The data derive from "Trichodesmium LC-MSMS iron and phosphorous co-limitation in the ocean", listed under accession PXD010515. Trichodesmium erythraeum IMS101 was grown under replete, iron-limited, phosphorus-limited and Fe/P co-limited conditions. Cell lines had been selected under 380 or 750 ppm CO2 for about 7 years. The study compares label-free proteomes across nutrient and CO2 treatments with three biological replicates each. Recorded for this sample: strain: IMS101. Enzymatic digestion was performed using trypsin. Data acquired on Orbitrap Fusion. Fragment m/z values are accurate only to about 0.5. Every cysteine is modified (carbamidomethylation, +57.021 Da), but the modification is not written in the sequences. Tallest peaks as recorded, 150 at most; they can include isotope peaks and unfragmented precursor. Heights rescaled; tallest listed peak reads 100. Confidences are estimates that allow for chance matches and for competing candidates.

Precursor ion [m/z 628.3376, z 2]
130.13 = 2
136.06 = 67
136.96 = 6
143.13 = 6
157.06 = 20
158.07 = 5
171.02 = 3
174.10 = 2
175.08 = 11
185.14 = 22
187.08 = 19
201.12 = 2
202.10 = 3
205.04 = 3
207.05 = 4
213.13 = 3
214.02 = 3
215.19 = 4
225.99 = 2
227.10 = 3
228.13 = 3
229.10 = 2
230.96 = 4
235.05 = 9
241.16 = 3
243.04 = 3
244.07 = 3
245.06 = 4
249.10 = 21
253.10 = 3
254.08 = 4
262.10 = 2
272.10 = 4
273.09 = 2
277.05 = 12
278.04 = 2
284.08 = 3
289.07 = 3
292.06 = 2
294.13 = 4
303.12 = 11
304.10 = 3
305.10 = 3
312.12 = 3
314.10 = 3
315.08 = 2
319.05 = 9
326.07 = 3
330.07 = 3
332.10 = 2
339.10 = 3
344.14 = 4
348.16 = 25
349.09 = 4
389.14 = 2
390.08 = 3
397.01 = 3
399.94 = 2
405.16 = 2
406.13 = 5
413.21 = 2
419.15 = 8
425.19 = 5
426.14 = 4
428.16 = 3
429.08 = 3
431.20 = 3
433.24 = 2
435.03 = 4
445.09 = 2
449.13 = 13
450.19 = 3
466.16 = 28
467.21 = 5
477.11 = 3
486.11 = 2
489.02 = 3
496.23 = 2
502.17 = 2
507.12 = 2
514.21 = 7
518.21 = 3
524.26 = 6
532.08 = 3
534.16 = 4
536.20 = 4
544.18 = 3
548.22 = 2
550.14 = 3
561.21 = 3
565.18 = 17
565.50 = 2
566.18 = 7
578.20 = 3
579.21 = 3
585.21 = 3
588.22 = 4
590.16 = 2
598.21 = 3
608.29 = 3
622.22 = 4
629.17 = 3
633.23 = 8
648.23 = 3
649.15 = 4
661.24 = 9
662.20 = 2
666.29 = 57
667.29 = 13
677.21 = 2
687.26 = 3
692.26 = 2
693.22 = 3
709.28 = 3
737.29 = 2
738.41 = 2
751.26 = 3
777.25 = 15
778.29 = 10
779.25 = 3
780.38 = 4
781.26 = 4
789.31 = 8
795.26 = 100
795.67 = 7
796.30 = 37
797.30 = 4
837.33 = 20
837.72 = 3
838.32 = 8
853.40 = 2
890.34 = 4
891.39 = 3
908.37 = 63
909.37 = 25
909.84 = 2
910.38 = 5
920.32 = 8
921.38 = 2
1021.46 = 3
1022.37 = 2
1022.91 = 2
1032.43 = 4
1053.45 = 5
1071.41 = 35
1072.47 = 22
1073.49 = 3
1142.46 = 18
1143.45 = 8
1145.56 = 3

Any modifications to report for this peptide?
None.

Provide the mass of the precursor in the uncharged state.
The neutral mass is 1254.661 Da, from (m/z − 1.00728) × 2.

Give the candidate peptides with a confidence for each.
LAYLETVFGSR (confidence 99%)

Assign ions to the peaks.
| m/z | ion |
|---|---|
| 175.08 | y1 |
| 262.10 | y2 |
| 319.05 | y3 |
| 466.16 | y4 |
| 565.18 | y5 |
| 666.29 | y6 |
| 795.26 | y7 |
| 908.37 | y8 |
| 1071.41 | y9 |
| 1142.46 | y10 |
| 185.14 | b2 |
| 348.16 | b3 |
| 590.16 | b5 |
| 245.06 | y2-NH3 |
| 449.13 | y4-NH3 |
| 548.22 | y5-NH3 |
| 648.23 | y6-H2O |
| 777.25 | y7-H2O |
| 890.34 | y8-H2O |
| 330.07 | b3-H2O |
| 433.24 | a4 |
| 157.06 | a2 or y1-H2O |
| 136.06 | immonium Y |
| 450.19 | y4-NH3 isotope |
| 467.21 | y4 isotope |
| 667.29 | y6 isotope |
| 909.37 | y8 isotope |
| 1072.47 | y9 isotope |
| 1143.45 | y10 isotope |

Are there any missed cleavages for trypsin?
Missed sites: 0.

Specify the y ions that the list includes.
y1, y2, y3, y4, y5, y6, y7, y8, y9 and y10.